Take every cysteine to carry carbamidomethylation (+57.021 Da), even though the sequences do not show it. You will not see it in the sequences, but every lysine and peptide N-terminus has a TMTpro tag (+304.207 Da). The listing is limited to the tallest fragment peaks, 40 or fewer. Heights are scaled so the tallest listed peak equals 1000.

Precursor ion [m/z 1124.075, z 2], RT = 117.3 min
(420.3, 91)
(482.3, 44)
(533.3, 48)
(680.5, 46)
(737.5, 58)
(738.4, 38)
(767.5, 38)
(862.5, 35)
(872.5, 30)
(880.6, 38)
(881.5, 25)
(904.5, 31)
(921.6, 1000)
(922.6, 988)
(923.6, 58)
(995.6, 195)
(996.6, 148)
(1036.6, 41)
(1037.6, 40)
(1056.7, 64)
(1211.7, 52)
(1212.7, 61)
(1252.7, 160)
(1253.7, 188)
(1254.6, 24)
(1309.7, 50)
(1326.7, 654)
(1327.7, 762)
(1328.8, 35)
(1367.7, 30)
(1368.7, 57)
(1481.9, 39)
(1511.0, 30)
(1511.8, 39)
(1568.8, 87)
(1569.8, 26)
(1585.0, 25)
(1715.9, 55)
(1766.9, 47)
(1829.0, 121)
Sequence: DLFSLDSEDPSPASPPLR, very high, 99%
Mods: only the fixed ones | Monoisotopic mass: 2246.1391 Da | Matched intensity: 50% | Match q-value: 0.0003 | Protein match: PAXIP1-associated glutamate-rich protein 1 (PAGR1, Q9BTK6) | Residues: 224-241 | Protein's organism: Homo sapiens | Measured neutral mass: 2246.135 Da | Order taken from the database: S7-E8, P10-S11, P12-S14, P15-R18
Marked peaks: 482.3: y4; 737.5: y7 +PAS; 921.6: y9 +PS; 1036.6: y10 +D; 1252.7: y12 +SE; 1367.7: y13 +D; 420.3: b1 +D; 533.3: b2 +L; 680.5: b3 +F; 767.5: b4 +S; 880.6: b5 +L; 995.6: b6 +D; 1211.7: b8 +SE; 1326.7: b9 +D; 904.5: y9-NH3; 862.5: b5-H2O; 1309.7: b9-NH3; 881.5: b5 iso1; 996.6: b6 iso1

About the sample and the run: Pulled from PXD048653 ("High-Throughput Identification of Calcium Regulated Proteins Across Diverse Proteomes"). Taxonomy: Homo sapiens. Sample conditions: strain: HEK293T; material: cell lysate, soluble fraction after heating; treatment: thermal gradient 42-62 °C (PISA); fraction: 2. Digestion of the proteins employed trypsin. MS/MS on Orbitrap Eclipse, fragmentation by CID. Fragment tolerance: 0.5 m/z.